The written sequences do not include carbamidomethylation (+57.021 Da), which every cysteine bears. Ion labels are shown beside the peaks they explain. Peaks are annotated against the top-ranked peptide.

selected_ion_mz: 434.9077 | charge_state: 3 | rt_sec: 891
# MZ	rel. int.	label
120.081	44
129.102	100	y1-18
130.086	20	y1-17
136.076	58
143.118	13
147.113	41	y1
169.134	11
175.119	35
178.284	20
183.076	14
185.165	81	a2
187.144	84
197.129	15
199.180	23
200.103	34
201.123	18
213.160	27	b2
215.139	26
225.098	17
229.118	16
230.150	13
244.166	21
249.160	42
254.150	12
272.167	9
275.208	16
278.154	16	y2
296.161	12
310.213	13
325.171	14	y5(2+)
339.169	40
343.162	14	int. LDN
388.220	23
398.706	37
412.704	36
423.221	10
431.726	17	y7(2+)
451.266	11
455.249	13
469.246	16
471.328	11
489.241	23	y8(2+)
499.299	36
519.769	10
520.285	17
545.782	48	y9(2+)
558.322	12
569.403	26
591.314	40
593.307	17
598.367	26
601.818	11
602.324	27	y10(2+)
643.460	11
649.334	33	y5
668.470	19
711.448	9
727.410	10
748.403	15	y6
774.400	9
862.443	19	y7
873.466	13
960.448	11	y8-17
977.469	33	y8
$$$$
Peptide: VLLDNVENKMK
Estimated confidence: 0.99
PTMs: none; Chemical formula: C56H99N15O18S; Calculated monoisotopic mass: 1301.7013 Da; Share of listed intensity explained: 34%; Stretches of unproven order: E7-K9

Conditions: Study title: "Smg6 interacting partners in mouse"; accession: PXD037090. The sample material stems from Mus musculus. Sample details: material: chromatoid body from testis; genotype: control (Smg6 floxed, Ngn3-Cre negative); extract: DDX4 immunoprecipitation (chromatoid body isolation). The proteins had been digested by trypsin. Which instrument and fragmentation? LTQ Orbitrap Elite and HCD.